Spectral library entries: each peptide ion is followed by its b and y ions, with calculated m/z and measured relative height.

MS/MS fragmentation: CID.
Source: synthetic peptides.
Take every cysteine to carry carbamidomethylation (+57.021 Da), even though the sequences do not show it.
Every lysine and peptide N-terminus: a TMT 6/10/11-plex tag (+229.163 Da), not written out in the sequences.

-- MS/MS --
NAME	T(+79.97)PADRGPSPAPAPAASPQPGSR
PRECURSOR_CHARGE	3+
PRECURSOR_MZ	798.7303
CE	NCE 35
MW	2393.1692
- mass: 411.184 | y: 12 | id: b1
- mass: 416.225 | y: 2 | id: y4
- mass: 425.705 | y: 1 | id: b5²⁺
- mass: 484.251 | y: 3 | id: y10²⁺
- mass: 568.296 | y: 2 | id: y12²⁺
- mass: 579.274 | y: 1 | id: b3
- mass: 630.303 | y: 7 | id: b10²⁺
- mass: 641.337 | y: 3 | id: y6
- mass: 652.341 | y: 2 | id: y14²⁺
- mass: 694.301 | y: 4 | id: b4
- mass: 714.348 | y: 6 | id: b12²⁺
- mass: 728.369 | y: 3 | id: y7
- mass: 772.894 | y: 7 | id: y17²⁺
- mass: 833.911 | y: 2 | id: b15²⁺
- mass: 850.945 | y: 18 | id: y18²⁺
- mass: 877.427 | y: 2 | id: b16²⁺
- mass: 908.458 | y: 3 | id: y19²⁺
- mass: 967.496 | y: 9 | id: y10
- mass: 989.983 | y: 2 | id: b18²⁺
- mass: 992.503 | y: 100 | id: y21²⁺
- mass: 1038.533 | y: 1 | id: y11
- mass: 1110.536 | y: 4 | id: b21²⁺
- mass: 1135.585 | y: 6 | id: y12
- mass: 1303.675 | y: 2 | id: y14

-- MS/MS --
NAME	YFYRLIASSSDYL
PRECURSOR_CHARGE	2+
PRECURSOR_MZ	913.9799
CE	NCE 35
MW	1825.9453
- mass: 393.234 | y: 2 | id: b1
- mass: 540.302 | y: 2 | id: b2
- mass: 543.321 | y: 2 | id: b6²⁺
- mass: 578.839 | y: 2 | id: b7²⁺
- mass: 622.355 | y: 2 | id: b8²⁺
- mass: 665.871 | y: 2 | id: b9²⁺
- mass: 703.365 | y: 1 | id: b3
- mass: 709.388 | y: 2 | id: b10²⁺
- mass: 717.867 | y: 4 | id: y12²⁺
- mass: 766.901 | y: 100 | id: b11²⁺
- mass: 848.433 | y: 14 | id: b12²⁺
- mass: 859.466 | y: 3 | id: b4
- mass: 972.550 | y: 1 | id: b5
- mass: 1085.635 | y: 4 | id: b6
- mass: 1124.595 | y: 1 | id: y10
- mass: 1156.672 | y: 3 | id: b7
- mass: 1243.704 | y: 1 | id: b8
- mass: 1287.658 | y: 2 | id: y11
- mass: 1434.726 | y: 3 | id: y12
- mass: 1532.795 | y: 2 | id: b11

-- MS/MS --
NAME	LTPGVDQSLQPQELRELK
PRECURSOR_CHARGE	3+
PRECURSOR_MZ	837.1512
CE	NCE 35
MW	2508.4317
- mass: 343.254 | y: 18 | id: b1
- mass: 376.276 | y: 7 | id: y1
- mass: 444.302 | y: 43 | id: b2
- mass: 489.360 | y: 9 | id: y2
- mass: 508.819 | y: 1 | id: y6²⁺
- mass: 598.376 | y: 6 | id: b4
- mass: 618.402 | y: 6 | id: y3
- mass: 621.374 | y: 24 | id: y8²⁺
- mass: 685.404 | y: 5 | id: y9²⁺
- mass: 697.445 | y: 13 | id: b5
- mass: 741.946 | y: 5 | id: y10²⁺
- mass: 774.503 | y: 2 | id: y4
- mass: 785.462 | y: 9 | id: y11²⁺
- mass: 812.472 | y: 38 | id: b6
- mass: 849.491 | y: 71 | id: y12²⁺
- mass: 887.588 | y: 4 | id: y5
- mass: 907.004 | y: 15 | id: y13²⁺
- mass: 940.530 | y: 4 | id: b7
- mass: 946.526 | y: 5 | id: b15²⁺
- mass: 956.539 | y: 5 | id: y14²⁺
- mass: 985.049 | y: 13 | id: y15²⁺
- mass: 1011.047 | y: 9 | id: b16²⁺
- mass: 1016.630 | y: 2 | id: y6
- mass: 1027.562 | y: 5 | id: b8
- mass: 1033.576 | y: 100 | id: y16²⁺
- mass: 1067.589 | y: 8 | id: b17²⁺
- mass: 1084.100 | y: 36 | id: y17²⁺
- mass: 1140.646 | y: 21 | id: b9
- mass: 1144.689 | y: 2 | id: y7
- mass: 1241.741 | y: 31 | id: y8
- mass: 1268.705 | y: 14 | id: b10
- mass: 1369.800 | y: 3 | id: y9
- mass: 1482.884 | y: 2 | id: y10
- mass: 1569.916 | y: 2 | id: y11
- mass: 1622.859 | y: 4 | id: b13
- mass: 1697.975 | y: 2 | id: y12
- mass: 1912.070 | y: 1 | id: y14

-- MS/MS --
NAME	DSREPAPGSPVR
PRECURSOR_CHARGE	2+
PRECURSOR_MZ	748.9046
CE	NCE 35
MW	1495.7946
- mass: 345.197 | y: 5 | id: b1
- mass: 576.810 | y: 100 | id: y11²⁺
- mass: 588.330 | y: 3 | id: b3
- mass: 612.346 | y: 5 | id: y6
- mass: 661.849 | y: 3 | id: b11²⁺
- mass: 717.373 | y: 8 | id: b4
- mass: 780.436 | y: 18 | id: y8
- mass: 885.463 | y: 2 | id: b6
- mass: 909.479 | y: 4 | id: y9
- mass: 1152.612 | y: 3 | id: y11
- mass: 1322.690 | y: 2 | id: b11

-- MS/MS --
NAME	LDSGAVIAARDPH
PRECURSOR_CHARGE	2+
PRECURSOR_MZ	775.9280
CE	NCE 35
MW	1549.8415
- mass: 253.130 | y: 2 | id: y2
- mass: 343.254 | y: 2 | id: b1
- mass: 458.281 | y: 16 | id: b2
- mass: 545.313 | y: 1 | id: b3
- mass: 592.353 | y: 5 | id: b10²⁺
- mass: 595.295 | y: 2 | id: y5
- mass: 602.335 | y: 1 | id: b4
- mass: 649.867 | y: 100 | id: b11²⁺
- mass: 666.332 | y: 4 | id: y6
- mass: 673.372 | y: 8 | id: b5
- mass: 698.393 | y: 4 | id: b12²⁺
- mass: 878.484 | y: 2 | id: y8
- mass: 885.524 | y: 5 | id: b7
- mass: 949.521 | y: 1 | id: y9
- mass: 956.561 | y: 6 | id: b8
- mass: 1006.543 | y: 3 | id: y10
- mass: 1027.599 | y: 2 | id: b9
- mass: 1093.575 | y: 15 | id: y11
- mass: 1183.700 | y: 1 | id: b10
- mass: 1208.602 | y: 4 | id: y12
- mass: 1298.727 | y: 11 | id: b11
- mass: 1395.779 | y: 3 | id: b12

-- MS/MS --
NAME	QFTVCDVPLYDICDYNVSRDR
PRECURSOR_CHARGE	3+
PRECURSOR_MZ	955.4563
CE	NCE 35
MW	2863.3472
- mass: 290.146 | y: 3 | id: y2
- mass: 358.229 | y: 11 | id: b1
- mass: 446.247 | y: 5 | id: y3
- mass: 455.230 | y: 70 | id: y7²⁺
- mass: 505.297 | y: 8 | id: b2
- mass: 512.744 | y: 5 | id: y8²⁺
- mass: 592.759 | y: 3 | id: y9²⁺
- mass: 606.345 | y: 14 | id: b3
- mass: 649.301 | y: 89 | id: y10²⁺
- mass: 705.413 | y: 16 | id: b4
- mass: 706.815 | y: 11 | id: y11²⁺
- mass: 788.346 | y: 5 | id: y12²⁺
- mass: 844.888 | y: 8 | id: y13²⁺
- mass: 865.444 | y: 14 | id: b5
- mass: 893.415 | y: 32 | id: y14²⁺
- mass: 909.454 | y: 24 | id: y7
- mass: 942.949 | y: 100 | id: y15²⁺
- mass: 980.471 | y: 97 | id: b6
- mass: 1000.463 | y: 8 | id: y16²⁺
- mass: 1079.539 | y: 43 | id: b7
- mass: 1080.478 | y: 24 | id: y17²⁺
- mass: 1130.012 | y: 11 | id: y18²⁺
- mass: 1180.536 | y: 24 | id: y19²⁺
- mass: 1254.070 | y: 51 | id: y20²⁺
- mass: 1288.112 | y: 5 | id: b19²⁺
- mass: 1289.676 | y: 11 | id: b9
- mass: 1297.595 | y: 14 | id: y10
- mass: 1345.625 | y: 95 | id: b20²⁺
- mass: 1412.622 | y: 5 | id: y11
- mass: 1452.740 | y: 5 | id: b10
- mass: 1567.766 | y: 30 | id: b11
- mass: 1680.850 | y: 3 | id: b12
- mass: 1955.908 | y: 24 | id: b14

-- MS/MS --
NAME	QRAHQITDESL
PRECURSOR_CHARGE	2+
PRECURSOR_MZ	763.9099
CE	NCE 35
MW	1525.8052
- mass: 358.229 | y: 1 | id: b1
- mass: 425.746 | y: 10 | id: b5²⁺
- mass: 482.288 | y: 9 | id: b6²⁺
- mass: 514.330 | y: 2 | id: b2
- mass: 532.812 | y: 4 | id: b7²⁺
- mass: 585.367 | y: 2 | id: b3
- mass: 590.325 | y: 100 | id: b8²⁺
- mass: 654.847 | y: 35 | id: b9²⁺
- mass: 677.335 | y: 2 | id: y6
- mass: 698.363 | y: 17 | id: b10²⁺
- mass: 722.426 | y: 6 | id: b4
- mass: 805.394 | y: 1 | id: y7
- mass: 850.484 | y: 4 | id: b5
- mass: 942.453 | y: 2 | id: y8
- mass: 963.569 | y: 3 | id: b6
- mass: 1013.490 | y: 1 | id: y9
- mass: 1169.591 | y: 1 | id: y10

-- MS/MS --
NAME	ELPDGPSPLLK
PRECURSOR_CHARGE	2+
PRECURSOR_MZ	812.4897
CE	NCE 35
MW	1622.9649
- mass: 359.213 | y: 25 | id: b1
- mass: 376.276 | y: 11 | id: y1
- mass: 472.297 | y: 33 | id: b2
- mass: 489.360 | y: 6 | id: y2
- mass: 569.350 | y: 1 | id: b3
- mass: 576.845 | y: 5 | id: y9²⁺
- mass: 633.387 | y: 9 | id: y10²⁺
- mass: 684.377 | y: 97 | id: b4
- mass: 699.497 | y: 16 | id: y4
- mass: 741.398 | y: 7 | id: b5
- mass: 786.529 | y: 2 | id: y5
- mass: 883.581 | y: 6 | id: y6
- mass: 925.483 | y: 6 | id: b7
- mass: 940.603 | y: 100 | id: y7
- mass: 1055.630 | y: 3 | id: y8
- mass: 1135.620 | y: 4 | id: b9
- mass: 1152.683 | y: 46 | id: y9
- mass: 1248.704 | y: 10 | id: b10
- mass: 1265.767 | y: 8 | id: y10

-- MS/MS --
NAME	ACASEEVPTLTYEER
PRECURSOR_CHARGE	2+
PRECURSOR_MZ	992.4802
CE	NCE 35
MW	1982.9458
- mass: 301.207 | y: 6 | id: b1
- mass: 304.162 | y: 7 | id: y2
- mass: 433.204 | y: 8 | id: y3
- mass: 461.238 | y: 16 | id: b2
- mass: 504.753 | y: 7 | id: y8²⁺
- mass: 532.275 | y: 13 | id: b3
- mass: 596.267 | y: 7 | id: y4
- mass: 618.809 | y: 1 | id: y10²⁺
- mass: 619.307 | y: 12 | id: b4
- mass: 697.315 | y: 13 | id: y5
- mass: 748.350 | y: 30 | id: b5
- mass: 810.399 | y: 6 | id: y6
- mass: 877.392 | y: 100 | id: b6
- mass: 911.447 | y: 4 | id: y7
- mass: 976.461 | y: 88 | id: b7
- mass: 1008.500 | y: 90 | id: y8
- mass: 1073.513 | y: 3 | id: b8
- mass: 1107.568 | y: 44 | id: y9
- mass: 1174.561 | y: 8 | id: b9
- mass: 1236.611 | y: 26 | id: y10
- mass: 1287.645 | y: 11 | id: b10
- mass: 1365.653 | y: 13 | id: y11
- mass: 1388.693 | y: 6 | id: b11
- mass: 1452.685 | y: 25 | id: y12
- mass: 1523.722 | y: 16 | id: y13
- mass: 1551.756 | y: 2 | id: b12
- mass: 1680.799 | y: 15 | id: b13
- mass: 1683.753 | y: 20 | id: y14
- mass: 1809.841 | y: 14 | id: b14

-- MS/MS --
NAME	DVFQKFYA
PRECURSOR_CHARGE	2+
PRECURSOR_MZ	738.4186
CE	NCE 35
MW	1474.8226
- mass: 345.197 | y: 26 | id: b1
- mass: 443.255 | y: 3 | id: y5²⁺
- mass: 444.266 | y: 17 | id: b2
- mass: 516.789 | y: 1 | id: y6²⁺
- mass: 538.829 | y: 52 | id: b5²⁺
- mass: 591.334 | y: 14 | id: b3
- mass: 612.363 | y: 84 | id: b6²⁺
- mass: 693.895 | y: 100 | id: b7²⁺
- mass: 719.393 | y: 25 | id: b4
- mass: 757.445 | y: 14 | id: y4
- mass: 885.503 | y: 14 | id: y5
- mass: 1032.572 | y: 32 | id: y6
- mass: 1076.651 | y: 2 | id: b5
- mass: 1131.640 | y: 23 | id: y7

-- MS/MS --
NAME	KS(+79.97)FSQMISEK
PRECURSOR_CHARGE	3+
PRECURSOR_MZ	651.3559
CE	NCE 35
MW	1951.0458
- mass: 294.218 | y: 4 | id: b1²⁺
- mass: 376.276 | y: 19 | id: y1
- mass: 377.717 | y: 12 | id: b2²⁺
- mass: 451.251 | y: 7 | id: b3²⁺
- mass: 494.767 | y: 5 | id: b4²⁺
- mass: 505.318 | y: 10 | id: y2
- mass: 558.796 | y: 8 | id: b5²⁺
- mass: 587.428 | y: 14 | id: b1
- mass: 592.350 | y: 45 | id: y3
- mass: 599.821 | y: 4 | id: y8²⁺
- mass: 624.317 | y: 100 | id: b6²⁺
- mass: 680.859 | y: 15 | id: b7²⁺
- mass: 705.434 | y: 24 | id: y4
- mass: 724.375 | y: 2 | id: b8²⁺
- mass: 788.896 | y: 3 | id: b9²⁺
- mass: 836.475 | y: 19 | id: y5
- mass: 901.495 | y: 3 | id: b3
- mass: 964.534 | y: 8 | id: y6
- mass: 1051.566 | y: 9 | id: y7
- mass: 1198.634 | y: 7 | id: y8